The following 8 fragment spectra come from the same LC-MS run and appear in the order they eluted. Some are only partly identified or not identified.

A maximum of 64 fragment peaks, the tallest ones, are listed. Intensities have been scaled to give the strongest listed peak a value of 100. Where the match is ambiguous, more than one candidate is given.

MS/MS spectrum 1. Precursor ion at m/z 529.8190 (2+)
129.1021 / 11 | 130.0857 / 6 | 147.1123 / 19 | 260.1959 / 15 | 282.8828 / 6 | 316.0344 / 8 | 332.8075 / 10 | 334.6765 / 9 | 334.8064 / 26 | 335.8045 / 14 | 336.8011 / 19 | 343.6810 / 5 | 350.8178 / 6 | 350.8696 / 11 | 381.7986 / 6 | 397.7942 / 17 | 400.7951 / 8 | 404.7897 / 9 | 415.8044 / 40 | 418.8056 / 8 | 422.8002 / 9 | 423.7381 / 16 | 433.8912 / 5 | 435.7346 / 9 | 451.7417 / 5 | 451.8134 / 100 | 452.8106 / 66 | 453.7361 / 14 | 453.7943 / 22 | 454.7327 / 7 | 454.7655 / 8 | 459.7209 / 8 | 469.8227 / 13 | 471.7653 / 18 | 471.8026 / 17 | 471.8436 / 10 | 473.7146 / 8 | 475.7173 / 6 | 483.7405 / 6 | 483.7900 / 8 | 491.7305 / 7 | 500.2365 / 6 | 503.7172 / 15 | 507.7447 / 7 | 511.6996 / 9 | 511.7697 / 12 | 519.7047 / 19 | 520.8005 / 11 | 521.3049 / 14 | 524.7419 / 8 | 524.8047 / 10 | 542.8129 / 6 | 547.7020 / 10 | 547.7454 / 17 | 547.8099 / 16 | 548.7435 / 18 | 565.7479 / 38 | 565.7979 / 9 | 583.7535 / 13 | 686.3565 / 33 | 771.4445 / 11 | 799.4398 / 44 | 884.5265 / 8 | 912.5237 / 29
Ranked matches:
1. RQTATQLLK | about even, 55%
2. something else | about even, 45%
Measured neutral mass: 1057.623 Da
Fragment matches:
- b7, 799.4398
- b6, 686.3565
- b8, 912.5237
- y1, 147.1123
- y2, 260.1959
- parent-NH3^2+, 521.3049
- a7, 771.4445
- y1-H2O, 129.1021
- b6-H2O^2+, 334.6765
- a8, 884.5265
- y1-NH3, 130.0857
- b6^2+, 343.6810

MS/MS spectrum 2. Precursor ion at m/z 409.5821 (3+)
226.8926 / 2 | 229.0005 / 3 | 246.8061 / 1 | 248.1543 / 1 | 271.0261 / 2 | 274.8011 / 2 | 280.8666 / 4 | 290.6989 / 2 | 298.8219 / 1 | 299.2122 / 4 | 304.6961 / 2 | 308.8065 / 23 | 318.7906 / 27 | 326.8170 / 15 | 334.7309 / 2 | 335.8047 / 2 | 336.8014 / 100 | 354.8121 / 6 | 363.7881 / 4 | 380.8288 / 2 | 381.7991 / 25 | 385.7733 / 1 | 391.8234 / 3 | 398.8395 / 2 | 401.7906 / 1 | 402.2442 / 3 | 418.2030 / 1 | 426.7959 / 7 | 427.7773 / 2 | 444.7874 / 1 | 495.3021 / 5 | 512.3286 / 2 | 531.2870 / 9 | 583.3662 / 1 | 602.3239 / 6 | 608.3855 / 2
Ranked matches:
1. KRLNLAENRL | highly likely, 90%
PTMs: none
Measured neutral mass: 1225.724 Da
Order taken from the database: K1-N4, N8-L10
Fragment matches:
- y4, 531.2870
- y5, 602.3239
- b4-NH3, 495.3021
- y3, 402.2442
- b4, 512.3286
- b5-NH3, 608.3855
- b5-NH3^2+, 304.6961
- b4-NH3^2+, 248.1543

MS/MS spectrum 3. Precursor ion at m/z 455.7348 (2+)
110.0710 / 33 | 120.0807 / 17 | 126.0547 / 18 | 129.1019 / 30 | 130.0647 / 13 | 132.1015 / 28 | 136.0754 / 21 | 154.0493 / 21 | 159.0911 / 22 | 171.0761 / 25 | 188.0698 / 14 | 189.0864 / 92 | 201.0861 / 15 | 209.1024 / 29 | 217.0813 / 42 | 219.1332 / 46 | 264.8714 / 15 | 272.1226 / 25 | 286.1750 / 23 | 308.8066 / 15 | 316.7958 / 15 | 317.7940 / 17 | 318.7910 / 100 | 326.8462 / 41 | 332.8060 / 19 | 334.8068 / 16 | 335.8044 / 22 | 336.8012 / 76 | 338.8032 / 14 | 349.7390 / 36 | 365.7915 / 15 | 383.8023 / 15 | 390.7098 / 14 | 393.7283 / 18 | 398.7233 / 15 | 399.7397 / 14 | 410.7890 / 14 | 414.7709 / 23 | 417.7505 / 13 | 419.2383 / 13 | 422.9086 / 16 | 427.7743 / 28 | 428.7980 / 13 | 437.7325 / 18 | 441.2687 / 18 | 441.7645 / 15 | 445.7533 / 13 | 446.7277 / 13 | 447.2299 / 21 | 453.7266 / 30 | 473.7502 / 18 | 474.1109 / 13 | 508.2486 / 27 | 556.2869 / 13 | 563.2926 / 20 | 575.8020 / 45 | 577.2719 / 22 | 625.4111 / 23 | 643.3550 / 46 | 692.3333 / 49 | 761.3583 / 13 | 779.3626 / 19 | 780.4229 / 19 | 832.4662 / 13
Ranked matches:
1. HAPLSGESL | more likely than not, 80%
2. something else | less likely, 20%
Measured neutral mass: 909.455 Da
Fragment matches:
- b7, 692.3333
- y2, 219.1332
- Imm-H, 110.0710
- b2, 209.1024
- y1, 132.1015
- b6, 563.2926
- b8, 779.3626
- parent-H2O^2+, 446.7277
- b8-H2O, 761.3583
- b4, 419.2383

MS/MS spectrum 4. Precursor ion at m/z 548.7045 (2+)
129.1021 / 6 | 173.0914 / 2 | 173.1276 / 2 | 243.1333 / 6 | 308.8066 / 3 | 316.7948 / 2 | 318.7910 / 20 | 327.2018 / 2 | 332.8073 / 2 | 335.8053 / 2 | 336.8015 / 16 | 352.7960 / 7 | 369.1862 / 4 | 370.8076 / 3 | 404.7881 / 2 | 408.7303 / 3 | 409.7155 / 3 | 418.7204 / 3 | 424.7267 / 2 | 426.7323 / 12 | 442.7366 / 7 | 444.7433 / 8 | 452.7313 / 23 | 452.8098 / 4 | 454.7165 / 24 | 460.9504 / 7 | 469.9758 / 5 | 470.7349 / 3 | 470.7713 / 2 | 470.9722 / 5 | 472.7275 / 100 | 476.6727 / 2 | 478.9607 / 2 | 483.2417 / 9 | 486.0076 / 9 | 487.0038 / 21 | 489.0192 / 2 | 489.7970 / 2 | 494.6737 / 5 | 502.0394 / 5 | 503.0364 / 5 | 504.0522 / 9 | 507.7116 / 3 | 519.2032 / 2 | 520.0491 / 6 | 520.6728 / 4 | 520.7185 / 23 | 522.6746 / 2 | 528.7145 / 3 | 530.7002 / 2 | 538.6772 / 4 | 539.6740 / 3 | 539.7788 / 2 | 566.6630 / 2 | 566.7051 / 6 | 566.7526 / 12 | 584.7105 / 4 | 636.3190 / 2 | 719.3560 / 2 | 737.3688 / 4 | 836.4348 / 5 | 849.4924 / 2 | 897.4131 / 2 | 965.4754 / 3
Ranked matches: not identified
Measured neutral mass: 1095.394 Da

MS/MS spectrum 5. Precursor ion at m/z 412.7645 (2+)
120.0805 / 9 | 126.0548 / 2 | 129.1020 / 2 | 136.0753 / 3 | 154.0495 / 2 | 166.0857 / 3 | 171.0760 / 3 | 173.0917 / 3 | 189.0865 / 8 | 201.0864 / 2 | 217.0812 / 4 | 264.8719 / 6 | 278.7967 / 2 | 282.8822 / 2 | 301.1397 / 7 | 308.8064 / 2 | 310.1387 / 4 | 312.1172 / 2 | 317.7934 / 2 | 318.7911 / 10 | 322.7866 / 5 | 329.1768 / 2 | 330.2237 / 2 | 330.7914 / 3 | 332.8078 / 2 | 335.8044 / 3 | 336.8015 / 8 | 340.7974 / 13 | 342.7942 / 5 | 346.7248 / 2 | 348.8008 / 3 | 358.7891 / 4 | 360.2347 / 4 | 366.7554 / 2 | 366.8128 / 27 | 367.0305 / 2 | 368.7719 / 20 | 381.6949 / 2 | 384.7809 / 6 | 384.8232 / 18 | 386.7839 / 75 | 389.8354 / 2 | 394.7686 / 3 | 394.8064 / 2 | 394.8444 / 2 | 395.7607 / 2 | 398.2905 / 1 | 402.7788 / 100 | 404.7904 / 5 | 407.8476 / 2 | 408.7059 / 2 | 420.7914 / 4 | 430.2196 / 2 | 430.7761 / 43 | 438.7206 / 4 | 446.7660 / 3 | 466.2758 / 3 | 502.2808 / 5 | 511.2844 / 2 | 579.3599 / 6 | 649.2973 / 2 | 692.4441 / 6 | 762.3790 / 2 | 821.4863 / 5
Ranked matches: none found
Measured neutral mass: 823.514 Da

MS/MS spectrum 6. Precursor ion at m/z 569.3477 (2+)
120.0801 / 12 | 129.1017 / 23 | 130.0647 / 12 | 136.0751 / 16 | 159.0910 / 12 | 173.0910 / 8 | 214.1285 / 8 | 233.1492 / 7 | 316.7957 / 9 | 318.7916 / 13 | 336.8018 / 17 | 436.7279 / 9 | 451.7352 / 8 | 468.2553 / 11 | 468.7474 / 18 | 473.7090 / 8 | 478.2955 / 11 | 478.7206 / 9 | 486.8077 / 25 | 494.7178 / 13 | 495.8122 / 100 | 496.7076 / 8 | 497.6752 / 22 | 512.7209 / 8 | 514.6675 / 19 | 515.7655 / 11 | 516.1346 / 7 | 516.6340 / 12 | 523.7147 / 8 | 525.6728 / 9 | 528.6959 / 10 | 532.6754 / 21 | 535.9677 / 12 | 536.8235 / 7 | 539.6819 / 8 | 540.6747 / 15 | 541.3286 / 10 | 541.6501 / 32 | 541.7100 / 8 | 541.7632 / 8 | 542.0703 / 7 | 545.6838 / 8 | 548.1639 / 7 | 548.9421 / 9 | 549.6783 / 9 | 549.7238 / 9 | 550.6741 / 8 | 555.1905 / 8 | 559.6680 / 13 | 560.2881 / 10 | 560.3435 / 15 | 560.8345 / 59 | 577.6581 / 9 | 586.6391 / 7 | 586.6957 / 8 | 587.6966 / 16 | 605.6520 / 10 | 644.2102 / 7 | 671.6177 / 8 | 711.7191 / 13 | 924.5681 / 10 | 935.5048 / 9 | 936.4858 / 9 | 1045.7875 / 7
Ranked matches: unknown
Measured neutral mass: 1136.681 Da

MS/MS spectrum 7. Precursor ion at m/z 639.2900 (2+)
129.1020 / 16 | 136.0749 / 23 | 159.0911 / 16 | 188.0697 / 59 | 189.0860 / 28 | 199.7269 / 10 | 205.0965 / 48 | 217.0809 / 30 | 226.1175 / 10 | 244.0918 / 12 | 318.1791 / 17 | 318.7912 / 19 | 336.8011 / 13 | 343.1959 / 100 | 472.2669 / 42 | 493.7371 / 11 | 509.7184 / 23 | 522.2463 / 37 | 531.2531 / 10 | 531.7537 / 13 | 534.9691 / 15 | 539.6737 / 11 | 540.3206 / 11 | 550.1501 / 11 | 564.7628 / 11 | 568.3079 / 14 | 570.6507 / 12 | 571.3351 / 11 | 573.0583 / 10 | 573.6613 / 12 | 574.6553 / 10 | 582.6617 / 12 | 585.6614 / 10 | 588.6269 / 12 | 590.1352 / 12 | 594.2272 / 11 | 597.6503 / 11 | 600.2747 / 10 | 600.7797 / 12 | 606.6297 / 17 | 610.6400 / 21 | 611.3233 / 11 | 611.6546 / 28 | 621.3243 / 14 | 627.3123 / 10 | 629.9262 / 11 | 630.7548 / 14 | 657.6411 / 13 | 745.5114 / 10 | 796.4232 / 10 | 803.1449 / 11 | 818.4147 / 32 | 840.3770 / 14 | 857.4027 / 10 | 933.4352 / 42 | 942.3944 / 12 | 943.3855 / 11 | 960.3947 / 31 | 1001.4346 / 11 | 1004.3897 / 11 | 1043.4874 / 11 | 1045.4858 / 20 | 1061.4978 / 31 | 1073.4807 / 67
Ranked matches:
1. SEQDGERGTLW | highly likely, 90%
PTMs: none
Measured neutral mass: 1276.565 Da
Order taken from the database: S1-E2, G5-T9
Fragment matches:
- b10, 1073.4807
- y1, 205.0965
- y8, 933.4352
- y9-H2O^2+, 522.2463
- y7, 818.4147
- b9, 960.3947
- y9, 1061.4978
- b2, 217.0809
- a2, 189.0860
- a10, 1045.4858
- y2, 318.1791
- Imm-W, 159.0911
- b9-H2O, 942.3944
- y9-H2O, 1043.4874
- y9^2+, 531.2531

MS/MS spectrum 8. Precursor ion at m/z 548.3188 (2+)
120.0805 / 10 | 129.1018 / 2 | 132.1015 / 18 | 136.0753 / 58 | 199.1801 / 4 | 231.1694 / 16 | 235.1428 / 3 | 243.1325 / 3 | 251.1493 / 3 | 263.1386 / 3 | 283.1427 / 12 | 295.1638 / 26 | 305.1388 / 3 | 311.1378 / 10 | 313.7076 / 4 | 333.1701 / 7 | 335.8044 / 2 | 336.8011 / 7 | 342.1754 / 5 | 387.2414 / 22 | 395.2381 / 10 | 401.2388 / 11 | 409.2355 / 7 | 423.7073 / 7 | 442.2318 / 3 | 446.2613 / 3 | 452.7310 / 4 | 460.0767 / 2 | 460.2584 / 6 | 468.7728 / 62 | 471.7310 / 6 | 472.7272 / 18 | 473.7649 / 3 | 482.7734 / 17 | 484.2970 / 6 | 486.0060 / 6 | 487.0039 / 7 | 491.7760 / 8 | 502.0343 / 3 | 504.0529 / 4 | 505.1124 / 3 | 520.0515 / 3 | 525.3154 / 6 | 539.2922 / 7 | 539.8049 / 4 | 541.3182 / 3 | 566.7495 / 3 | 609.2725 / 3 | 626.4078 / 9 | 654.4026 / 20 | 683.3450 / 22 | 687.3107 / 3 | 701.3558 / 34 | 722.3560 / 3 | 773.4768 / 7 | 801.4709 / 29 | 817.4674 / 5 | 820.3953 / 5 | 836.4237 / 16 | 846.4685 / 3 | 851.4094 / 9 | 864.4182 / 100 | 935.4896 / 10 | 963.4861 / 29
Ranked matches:
1. ARQKGIFYL | highly likely, 85%
2. RQKQLFYL | less likely, 15%
The fragments do not clearly separate these candidates.
PTMs: none
Measured neutral mass: 1094.623 Da
Order taken from the database: A1-K4
Fragment matches for the leading candidate:
- Imm-Y, 136.0753
- b7, 801.4709
- y2, 295.1638
- b6, 654.4026
- y1, 132.1015
- b8^2+, 482.7734
- b7^2+, 401.2388
- Imm-F, 120.0805
- a6, 626.4078
- a7, 773.4768
- b4, 484.2970
- parent-NH3^2+, 539.8049
- b5, 541.3182
- y3, 442.2318
- b8-H2O^2+, 473.7649

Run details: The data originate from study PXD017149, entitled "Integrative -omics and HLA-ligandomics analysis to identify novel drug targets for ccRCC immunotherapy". The sample material stems from Homo sapiens. Sample details: material: tumor tissue; clinical group: clear cell renal cell carcinoma; extract: HLA class I peptides (W6/32 immunoprecipitation). Sample preparation did not include digestion with a protease. Acquisition details: instrument LTQ Orbitrap, fragmentation HCD.